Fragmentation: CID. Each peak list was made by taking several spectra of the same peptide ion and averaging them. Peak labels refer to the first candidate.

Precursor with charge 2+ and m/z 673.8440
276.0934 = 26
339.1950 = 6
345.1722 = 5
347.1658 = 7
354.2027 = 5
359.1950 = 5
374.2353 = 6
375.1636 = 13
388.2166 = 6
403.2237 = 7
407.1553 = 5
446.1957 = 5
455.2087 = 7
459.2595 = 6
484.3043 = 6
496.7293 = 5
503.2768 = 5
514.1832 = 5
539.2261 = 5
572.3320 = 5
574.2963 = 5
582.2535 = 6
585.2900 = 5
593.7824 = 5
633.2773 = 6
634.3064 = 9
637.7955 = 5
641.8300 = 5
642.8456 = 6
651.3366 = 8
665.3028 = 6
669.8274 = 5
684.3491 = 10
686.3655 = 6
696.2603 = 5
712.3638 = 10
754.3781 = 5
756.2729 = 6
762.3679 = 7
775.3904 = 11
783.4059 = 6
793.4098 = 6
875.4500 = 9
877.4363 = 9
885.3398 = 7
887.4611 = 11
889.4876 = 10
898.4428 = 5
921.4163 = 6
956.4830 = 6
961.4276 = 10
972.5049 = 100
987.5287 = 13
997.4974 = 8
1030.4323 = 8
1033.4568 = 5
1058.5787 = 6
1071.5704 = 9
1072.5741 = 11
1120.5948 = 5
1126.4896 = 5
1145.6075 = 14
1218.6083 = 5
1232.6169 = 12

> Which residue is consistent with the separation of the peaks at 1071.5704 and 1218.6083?
The spacing of 147.0379 matches methionine (M) with oxidation, whose residue mass is 147.0354.

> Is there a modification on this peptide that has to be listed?
Yes, specifically oxidation on M3.

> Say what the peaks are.
374.2353  y4
503.2768  y5 +E
634.3064  y6 +M
762.3679  y7 +Q
875.4500  y8 +L
972.5049  y9 +P
1071.5704  y10 +V
1218.6083  y11 +M(ox)
276.0934  b3 +AGM(ox)
375.1636  b4 +V
585.2900  b6 +PL
1126.4896  b11-17
347.1658  a4
641.8300  precursor-64^2
665.3028  precursor-17^2
339.1950  int. PLQ
712.3638  int. PLQMEL
1072.5741  y10 iso1

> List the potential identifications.
AGM(ox)VPLQMELGGK [high]

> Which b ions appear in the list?
b3, b4 and b6.

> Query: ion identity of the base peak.
m/z 972.5049 represents y9, namely the last 9 residues (PLQMELGGK), charge 1+.

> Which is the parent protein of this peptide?
NADP-dependent glyceraldehyde-3-phosphate dehydrogenase (GPN1, Q43272), residues 258 to 270.

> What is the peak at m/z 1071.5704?
m/z 1071.5704 is assigned as y10, that is, the last 10 residues (VPLQMELGGK), charge 1+.